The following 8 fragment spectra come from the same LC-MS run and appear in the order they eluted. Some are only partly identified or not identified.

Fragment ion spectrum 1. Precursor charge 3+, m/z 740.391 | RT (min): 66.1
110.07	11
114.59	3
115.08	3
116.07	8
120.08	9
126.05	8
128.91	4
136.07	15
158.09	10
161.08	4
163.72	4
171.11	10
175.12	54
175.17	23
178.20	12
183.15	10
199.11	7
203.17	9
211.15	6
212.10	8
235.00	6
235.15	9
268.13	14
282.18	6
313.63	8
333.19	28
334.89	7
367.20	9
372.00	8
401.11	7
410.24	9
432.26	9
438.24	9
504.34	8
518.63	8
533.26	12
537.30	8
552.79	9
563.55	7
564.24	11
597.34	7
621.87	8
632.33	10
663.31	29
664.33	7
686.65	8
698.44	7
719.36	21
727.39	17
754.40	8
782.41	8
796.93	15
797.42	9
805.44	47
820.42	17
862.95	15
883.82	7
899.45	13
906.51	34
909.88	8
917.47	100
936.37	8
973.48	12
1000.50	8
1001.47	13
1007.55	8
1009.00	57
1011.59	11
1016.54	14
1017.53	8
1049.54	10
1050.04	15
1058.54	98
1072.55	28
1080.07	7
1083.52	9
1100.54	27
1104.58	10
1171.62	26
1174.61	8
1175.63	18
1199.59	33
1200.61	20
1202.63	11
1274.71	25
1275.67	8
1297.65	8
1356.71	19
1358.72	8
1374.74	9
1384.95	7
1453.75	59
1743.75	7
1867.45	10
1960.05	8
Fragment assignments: y(1) +R 175.12, y(3) +AS 333.19, y(5) +AE 533.26, y(6) +V 632.33, y(7) +S 719.36, y(8) +T 820.42, y(9) +P 917.47, y(10) +V 1016.54, y(12) +SV 1202.63, y(14) +PG 1356.71, y(15) +P 1453.75, y(15) 2+ 727.39, y(16) 2+ +R 805.44, y(17) 2+ +D 862.95, y(19) 2+ +YE 1009.00, y(20) 2+ +V 1058.54, b(2) +[+32.0564]-AV 203.17, b(9) 1017.53, b(10) +S 1104.58, b(10) 2+ 552.79, y(1)-NH3 158.09, y(9)-H2O 899.45, y(16)-NH3 2+ 796.93, y(20)-H2O 2+ 1049.54, y(20)-NH3 2+ 1050.04, b(9)-NH3 1000.50, a(2) 175.17, VA internal 171.11, PT internal 199.11, PPGSV internal 438.24, PPGSVV internal 537.30, YEDR internal 564.24, immonium Y 136.07
Ranked matches:
- [+32.0564]-AVYEDRPPGSVVPTSVAEASR (confidence 90%)
Calculated mass: 2218.1532 Da; Explained intensity: 54%

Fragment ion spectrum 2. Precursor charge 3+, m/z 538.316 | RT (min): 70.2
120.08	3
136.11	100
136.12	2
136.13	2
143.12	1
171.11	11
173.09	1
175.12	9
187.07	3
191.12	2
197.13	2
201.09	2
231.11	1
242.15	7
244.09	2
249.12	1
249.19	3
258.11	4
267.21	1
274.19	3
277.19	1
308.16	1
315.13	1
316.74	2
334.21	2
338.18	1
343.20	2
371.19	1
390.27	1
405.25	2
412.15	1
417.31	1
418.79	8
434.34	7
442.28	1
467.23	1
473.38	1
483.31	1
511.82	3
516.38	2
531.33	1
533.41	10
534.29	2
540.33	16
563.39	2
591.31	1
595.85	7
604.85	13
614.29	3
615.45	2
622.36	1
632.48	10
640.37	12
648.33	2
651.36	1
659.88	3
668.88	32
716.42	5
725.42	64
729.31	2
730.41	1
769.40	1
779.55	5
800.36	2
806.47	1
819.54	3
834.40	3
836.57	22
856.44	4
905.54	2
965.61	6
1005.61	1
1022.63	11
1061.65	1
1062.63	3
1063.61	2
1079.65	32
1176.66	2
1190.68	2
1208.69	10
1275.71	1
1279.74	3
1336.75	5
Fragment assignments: y(1) +R 175.12, y(2) +V 274.19, y(3) +K[+32.0564] 434.34, y(4) +V 533.41, y(4) 2+ 267.21, y(5) +V 632.48, y(5) 2+ 316.74, y(6) +F 779.55, y(6) 2+ 390.27, y(7) +G 836.57, y(7) 2+ 418.79, y(8) +E 965.61, y(8) 2+ 483.31, y(9) +G 1022.63, y(9) 2+ 511.82, y(10) +G 1079.65, y(10) 2+ 540.33, y(11) +E 1208.69, y(11) 2+ 604.85, y(12) +A 1279.74, y(12) 2+ 640.37, y(13) +G 1336.75, y(13) 2+ 668.88, y(14) 2+ +L 725.42, b(2) +[+32.0564]-ML 277.19, b(3) +G 334.21, b(4) +A 405.25, b(5) +E 534.29, b(6) +G 591.31, b(7) +G 648.33, b(9) +EG 834.40, y(3)-NH3 417.31, y(4)-NH3 516.38, y(5)-NH3 615.45, y(7)-NH3 819.54, y(9)-NH3 1005.61, y(10)-H2O 1061.65, y(10)-NH3 1062.63, y(10)-H2O 2+ 531.33, y(11)-H2O 1190.68, y(11)-H2O 2+ 595.85, y(13)-H2O 2+ 659.88, y(14)-H2O 2+ 716.42, a(1) 136.11, a(2) 249.19, LG-CO internal 143.12, LG internal 171.11, AE-CO internal 173.09, EG internal 187.07, AE internal 201.09, LGA internal 242.15, EGG internal 244.09, GAE internal 258.11, GAEG internal 315.13, LGAE internal 371.19, immonium F 120.08
Ranked matches:
- [+32.0564]-MLGAEGGEGFVVK[+32.0564]VR (confidence 90%)
Calculated mass: 1611.9258 Da; Explained intensity: 91%

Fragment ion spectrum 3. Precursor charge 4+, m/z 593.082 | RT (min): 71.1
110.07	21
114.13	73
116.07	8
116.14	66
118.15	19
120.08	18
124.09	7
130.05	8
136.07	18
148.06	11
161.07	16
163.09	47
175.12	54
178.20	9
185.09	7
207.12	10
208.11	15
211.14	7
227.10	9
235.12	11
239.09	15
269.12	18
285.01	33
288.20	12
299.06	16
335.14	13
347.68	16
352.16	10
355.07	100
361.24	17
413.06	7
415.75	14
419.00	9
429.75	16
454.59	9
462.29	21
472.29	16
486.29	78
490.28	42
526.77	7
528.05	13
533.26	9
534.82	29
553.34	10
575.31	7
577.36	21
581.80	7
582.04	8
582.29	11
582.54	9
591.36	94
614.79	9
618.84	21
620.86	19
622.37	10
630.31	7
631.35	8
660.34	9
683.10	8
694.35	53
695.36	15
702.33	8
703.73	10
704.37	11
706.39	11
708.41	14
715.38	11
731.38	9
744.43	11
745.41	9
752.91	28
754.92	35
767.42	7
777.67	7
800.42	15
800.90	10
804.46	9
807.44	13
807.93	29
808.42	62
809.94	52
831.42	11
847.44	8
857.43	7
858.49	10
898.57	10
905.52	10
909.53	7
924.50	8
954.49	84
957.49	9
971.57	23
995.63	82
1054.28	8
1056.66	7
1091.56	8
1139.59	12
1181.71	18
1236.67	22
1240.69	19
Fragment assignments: y(1) +E 148.06, y(7) 857.43, y(8) +P 954.49, y(9) +H 1091.56, b(6) 745.41, b(7) +I 858.49, b(7) 2+ 429.75, b(8) +I 971.57, b(8) 2+ 486.29, b(9) 2+ +P 534.82, b(10) +L 1181.71, b(10) 2+ 591.36, b(12) 2+ +PH 708.41, b(16) 3+ 622.37, b(18) 3+ +ED 703.73, y(1)-H2O 130.05, PVRPED internal 694.35, immonium H 110.07
Ranked matches:
- DTEK[+28.0313]K[+28.0313]SIIPLPHPVRPEDIE (confidence 65%)

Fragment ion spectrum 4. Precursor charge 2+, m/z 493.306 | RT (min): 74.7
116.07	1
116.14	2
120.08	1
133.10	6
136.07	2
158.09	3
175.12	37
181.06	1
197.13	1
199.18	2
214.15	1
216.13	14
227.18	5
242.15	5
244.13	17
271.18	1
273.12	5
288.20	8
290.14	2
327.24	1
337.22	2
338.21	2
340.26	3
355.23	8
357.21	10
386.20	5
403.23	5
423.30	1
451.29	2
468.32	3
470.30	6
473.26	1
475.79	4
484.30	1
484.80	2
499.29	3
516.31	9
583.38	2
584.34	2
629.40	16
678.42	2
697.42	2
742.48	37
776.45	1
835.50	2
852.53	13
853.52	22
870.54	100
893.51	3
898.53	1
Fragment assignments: y(1) +R 175.12, y(2) +D 290.14, y(3) +L 403.23, y(4) +I 516.31, y(5) +L 629.40, y(6) +L 742.48, y(7) +Q 870.54, b(1) +[+28.0313]-S 116.07, b(2) +Q 244.13, b(3) +L 357.21, b(4) +L 470.30, b(5) +I 583.38, y(1)-NH3 158.09, y(2)-NH3 273.12, y(3)-NH3 386.20, y(4)-NH3 499.29, y(7)-H2O 852.53, y(7)-NH3 853.52, a(2) 216.13, prec-H2O 2+ 484.30, LL-CO internal 199.18, QL-CO internal 214.15, LL internal 227.18, QL internal 242.15, LLI internal 340.26, QLL internal 355.23, QLLI internal 468.32
Ranked matches:
- [+28.0313]-SQLLILDR (confidence 85%)
Calculated mass: 984.5968 Da; Explained intensity: 87%

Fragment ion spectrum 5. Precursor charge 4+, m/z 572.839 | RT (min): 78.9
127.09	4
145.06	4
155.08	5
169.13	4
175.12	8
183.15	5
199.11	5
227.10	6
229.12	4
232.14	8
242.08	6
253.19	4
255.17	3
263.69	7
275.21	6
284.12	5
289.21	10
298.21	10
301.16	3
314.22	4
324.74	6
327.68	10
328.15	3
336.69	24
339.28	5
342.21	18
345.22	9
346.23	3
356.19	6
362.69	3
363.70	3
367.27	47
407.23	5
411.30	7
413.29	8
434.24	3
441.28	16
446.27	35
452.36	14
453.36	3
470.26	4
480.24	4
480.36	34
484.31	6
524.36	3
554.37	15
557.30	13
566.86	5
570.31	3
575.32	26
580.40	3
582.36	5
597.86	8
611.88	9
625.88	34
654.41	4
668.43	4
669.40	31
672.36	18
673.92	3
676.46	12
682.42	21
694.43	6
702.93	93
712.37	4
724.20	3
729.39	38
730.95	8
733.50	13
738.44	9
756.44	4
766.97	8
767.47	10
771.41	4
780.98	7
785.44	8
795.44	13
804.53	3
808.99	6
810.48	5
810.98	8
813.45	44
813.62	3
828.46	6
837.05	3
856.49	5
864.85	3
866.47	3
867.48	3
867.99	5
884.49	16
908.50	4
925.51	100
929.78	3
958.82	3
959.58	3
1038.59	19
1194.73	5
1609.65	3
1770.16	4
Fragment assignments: y(1) +R 175.12, y(2) +G 232.14, y(3) +L 345.22, y(4) +T 446.27, y(5) +E 575.32, y(6) +P 672.36, y(6) 2+ 336.69, y(7) +G 729.39, y(8) +V 828.46, y(9) +P 925.51, y(10) +I 1038.59, y(11) +K[+28.0313] 1194.73, y(11) 2+ 597.86, y(12) 2+ +I 654.41, y(13) 2+ +P 702.93, y(15) 2+ +GA 766.97, y(16) 2+ +S 810.48, y(17) 2+ +D 867.99, b(3) +GQK[+28.0313] 342.21, b(4) +V 441.28, b(5) +L 554.37, b(6) +D 669.40, b(8) +SG 813.45, b(8) 2+ 407.23, b(9) +A 884.49, b(12) 2+ +PIK[+28.0313] 625.88, b(13) 2+ +I 682.42, b(14) 2+ +P 730.95, b(16) 2+ +VG 808.99, y(5)-H2O 557.30, y(6)-H2O 2+ 327.68, y(7)-NH3 712.37, y(7)-H2O 2+ 356.19, y(13)-NH3 2+ 694.43, b(8)-H2O 795.44, b(9)-H2O 866.47, a(3) 314.22, a(4) 413.29, a(9) 856.49, GP-CO internal 127.09, SG internal 145.06, GP internal 155.08, PE-CO internal 199.11, PE internal 227.10, LD internal 229.12, GPE internal 284.12, PET internal 328.15, PIK[+28.0313] internal 367.27, PVGPE internal 480.24, PIK[+28.0313]I internal 480.36, K[+28.0313]VLD internal 484.31, y(15) 2+ iso1 767.47, y(16) 2+ iso1 810.98, b(9)-H2O iso1 867.48
Ranked matches:
- GQK[+28.0313]VLDSGAPIK[+28.0313]IPVGPETLGR (confidence 85%)
Calculated mass: 2287.3264 Da; Explained intensity: 78%

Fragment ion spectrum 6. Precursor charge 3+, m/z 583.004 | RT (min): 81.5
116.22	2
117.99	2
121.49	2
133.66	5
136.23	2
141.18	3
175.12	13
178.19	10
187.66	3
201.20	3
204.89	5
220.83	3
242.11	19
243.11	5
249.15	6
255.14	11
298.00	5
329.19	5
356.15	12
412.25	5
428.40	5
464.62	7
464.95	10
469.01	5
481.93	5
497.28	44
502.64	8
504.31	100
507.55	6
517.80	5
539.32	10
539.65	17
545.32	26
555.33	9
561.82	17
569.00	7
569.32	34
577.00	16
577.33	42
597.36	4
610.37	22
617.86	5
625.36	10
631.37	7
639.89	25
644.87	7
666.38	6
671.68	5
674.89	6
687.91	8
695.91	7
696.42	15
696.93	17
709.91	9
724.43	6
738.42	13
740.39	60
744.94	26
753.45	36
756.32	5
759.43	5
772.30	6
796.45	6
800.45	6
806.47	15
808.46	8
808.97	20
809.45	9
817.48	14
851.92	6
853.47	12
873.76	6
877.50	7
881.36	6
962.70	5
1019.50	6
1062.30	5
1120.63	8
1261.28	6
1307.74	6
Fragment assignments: none
Ranked matches: unidentified

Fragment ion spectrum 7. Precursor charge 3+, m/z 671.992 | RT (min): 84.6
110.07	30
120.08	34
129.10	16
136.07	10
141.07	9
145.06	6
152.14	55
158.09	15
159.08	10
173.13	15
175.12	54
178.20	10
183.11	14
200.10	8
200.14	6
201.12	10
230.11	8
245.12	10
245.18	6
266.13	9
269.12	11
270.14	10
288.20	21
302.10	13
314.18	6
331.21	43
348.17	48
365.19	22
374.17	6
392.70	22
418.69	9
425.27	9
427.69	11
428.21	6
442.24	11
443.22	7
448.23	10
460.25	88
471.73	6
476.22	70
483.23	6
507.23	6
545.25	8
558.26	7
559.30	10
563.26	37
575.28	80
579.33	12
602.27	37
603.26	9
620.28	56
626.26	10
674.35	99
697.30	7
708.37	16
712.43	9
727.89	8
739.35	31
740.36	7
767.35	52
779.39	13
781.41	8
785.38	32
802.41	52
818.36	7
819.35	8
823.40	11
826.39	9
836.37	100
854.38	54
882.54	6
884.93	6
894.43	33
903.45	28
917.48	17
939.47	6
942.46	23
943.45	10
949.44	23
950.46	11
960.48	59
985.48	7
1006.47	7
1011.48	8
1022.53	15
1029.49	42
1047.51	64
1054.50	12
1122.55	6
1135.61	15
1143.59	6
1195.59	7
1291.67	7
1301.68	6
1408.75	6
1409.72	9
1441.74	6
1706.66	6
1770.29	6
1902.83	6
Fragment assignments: y(1) +R 175.12, y(3) +GV 331.21, y(4) +E 460.25, y(5) +D 575.28, y(6) +V 674.35, y(7) +Q 802.41, y(8) +T 903.45, y(9) +G 960.48, y(10) +S 1047.51, y(18) 2+ 950.46, b(3) +NLH 365.19, b(4) +Q[-17.0265] 476.22, b(5) +S 563.26, b(6) +G 620.28, b(7) +F 767.35, b(8) +S 854.38, b(8) 2+ 427.69, b(10) +LS 1054.50, y(1)-NH3 158.09, y(3)-NH3 314.18, y(4)-H2O 442.24, y(4)-NH3 443.22, y(5)-NH3 558.26, y(7)-NH3 785.38, y(7)-H2O 2+ 392.70, y(9)-H2O 942.46, y(9)-NH3 943.45, y(9)-H2O 2+ 471.73, y(10)-H2O 1029.49, b(3)-NH3 348.17, b(5)-H2O 545.25, b(6)-H2O 602.27, b(6)-NH3 603.26, b(8)-H2O 836.37, b(8)-H2O 2+ 418.69, b(9)-H2O 949.44, a(2) 200.14, a(4) 448.23, GT-H2O internal 141.07, SG internal 145.06, GT internal 159.08, SL-CO internal 173.13, SL-H2O internal 183.11, SL internal 201.12, TQ internal 230.11, DEG internal 302.10, immonium H 110.07, immonium F 120.08
Ranked matches:
- NLHQ[-17.0265]SGFSLSGTQVDEGVR (confidence 60%)
- N[-17.0265]LHQSGFSLSGTQVDEGVR (confidence 15%)
The site of the modification is ambiguous.

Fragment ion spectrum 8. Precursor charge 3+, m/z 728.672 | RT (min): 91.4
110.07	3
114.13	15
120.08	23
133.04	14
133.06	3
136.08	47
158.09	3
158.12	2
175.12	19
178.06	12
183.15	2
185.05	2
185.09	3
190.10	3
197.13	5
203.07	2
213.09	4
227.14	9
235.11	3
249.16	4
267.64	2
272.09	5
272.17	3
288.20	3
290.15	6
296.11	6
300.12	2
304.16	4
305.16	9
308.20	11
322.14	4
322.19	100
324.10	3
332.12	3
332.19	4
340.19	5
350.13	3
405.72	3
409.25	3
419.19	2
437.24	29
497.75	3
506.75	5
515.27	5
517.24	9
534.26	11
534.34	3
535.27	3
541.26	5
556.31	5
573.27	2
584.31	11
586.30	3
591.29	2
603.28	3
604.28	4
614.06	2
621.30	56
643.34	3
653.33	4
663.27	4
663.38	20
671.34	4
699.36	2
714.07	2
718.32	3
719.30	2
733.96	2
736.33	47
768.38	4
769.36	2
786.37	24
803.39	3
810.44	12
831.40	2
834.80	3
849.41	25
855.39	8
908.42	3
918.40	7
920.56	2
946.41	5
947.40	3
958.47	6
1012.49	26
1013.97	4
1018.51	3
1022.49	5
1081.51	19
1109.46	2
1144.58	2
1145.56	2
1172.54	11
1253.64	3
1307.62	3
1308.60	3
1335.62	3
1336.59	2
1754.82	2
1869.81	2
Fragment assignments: y(1) +R 175.12, y(2) +F 322.19, y(4) 2+ +PD 267.64, y(5) +S 621.30, y(6) +D 736.33, y(7) +L 849.41, b(2) +[+32.0564]-GH 227.14, b(6) 663.38, b(6) 2+ 332.19, b(7) +F 810.44, b(7) 2+ 405.72, b(9) 2+ +SD 506.75, b(10) +C[+57.0215] 1172.54, b(11) +Y 1335.62, y(1)-NH3 158.09, y(2)-NH3 305.16, y(4)-NH3 517.24, y(5)-H2O 603.28, y(5)-NH3 604.28, y(6)-H2O 718.32, y(6)-NH3 719.30, y(7)-H2O 831.40, b(9)-H2O 2+ 497.75, SD-H2O internal 185.05, SP internal 185.09, SD internal 203.07, PD internal 213.09, FS internal 235.11, C[+57.0215]Y-CO internal 296.11, DSP internal 300.12, PPL internal 308.20, C[+57.0215]Y internal 324.10, PLE internal 340.19, FSD internal 350.13, PPLE internal 437.24, PPLEF internal 584.31, PPLEFS internal 671.34, immonium H 110.07, immonium F 120.08, immonium C(cam) 133.04, immonium Y 136.08
Ranked matches:
- [+32.0564]-GHPPLEFSDC[+57.0215]YLDSPDFR (confidence 90%)
Calculated mass: 2182.9932 Da; Explained intensity: 65%

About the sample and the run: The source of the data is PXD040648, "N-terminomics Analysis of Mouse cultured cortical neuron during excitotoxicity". The sample was prepared from Mus musculus. RIPA lysates, acetone precipitation, reduction/alkylation, light/heavy formaldehyde dimethylation, 1:1 mixing, trypsin digestion, polyglycerol-aldehyde negative selection of N-terminal peptides (TAILS), SDB-RPS desalting, fractionation, LC-MS/MS on LTQ-Orbitrap. The enzyme used for digestion was trypsin. Instrument used: LTQ Orbitrap. Fragmentation used: HCD.